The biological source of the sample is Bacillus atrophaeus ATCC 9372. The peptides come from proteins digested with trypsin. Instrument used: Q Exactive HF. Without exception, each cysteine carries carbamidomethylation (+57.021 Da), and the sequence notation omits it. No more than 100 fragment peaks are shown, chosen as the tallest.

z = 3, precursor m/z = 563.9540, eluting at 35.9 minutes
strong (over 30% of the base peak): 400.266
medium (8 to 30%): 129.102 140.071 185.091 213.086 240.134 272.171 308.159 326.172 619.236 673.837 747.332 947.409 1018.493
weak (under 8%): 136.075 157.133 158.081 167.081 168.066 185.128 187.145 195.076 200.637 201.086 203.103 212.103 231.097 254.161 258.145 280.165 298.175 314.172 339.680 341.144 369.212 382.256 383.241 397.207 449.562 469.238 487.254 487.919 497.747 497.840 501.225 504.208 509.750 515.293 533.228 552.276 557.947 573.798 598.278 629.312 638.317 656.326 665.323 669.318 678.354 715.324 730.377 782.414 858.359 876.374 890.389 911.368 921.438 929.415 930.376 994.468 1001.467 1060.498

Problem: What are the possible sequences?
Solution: ETLAEKPNEYDPRK
Match confidence: confident, 99%

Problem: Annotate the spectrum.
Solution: 129.102 y_1-H2O; 136.075 imm(Y); 157.133 internal-LA-CO; 185.128 internal-LA; 200.637 y_3++; 201.086 internal-AE; 203.103 a_2; 212.103 internal-PN; 213.086 b_2-H2O; 231.097 b_2; 240.134 internal-EK-H2O; 254.161 internal-PR; 258.145 internal-EK; 314.172 internal-LAE; 326.172 b_3-H2O; 339.680 y_5++; 341.144 internal-PNE; 382.256 y_3-H2O; 383.241 y_3-NH3; 397.207 b_4-H2O; 400.266 y_3; 449.562 y_11+++; 469.238 internal-EKPN; 487.254 y_12+++; 497.747 b_9-H2O++; 504.208 internal-PNEY; 509.750 y_8++; 515.293 y_4; 557.947 precursor-H2O+++; 573.798 y_9++; 619.236 internal-PNEYD; 629.312 y_10-H2O++; 638.317 y_10++; 665.323 y_11-NH3++; 673.837 y_11++; 678.354 y_5; 730.377 y_12++; 921.438 y_7; 1001.467 y_8-NH3; 1018.493 y_8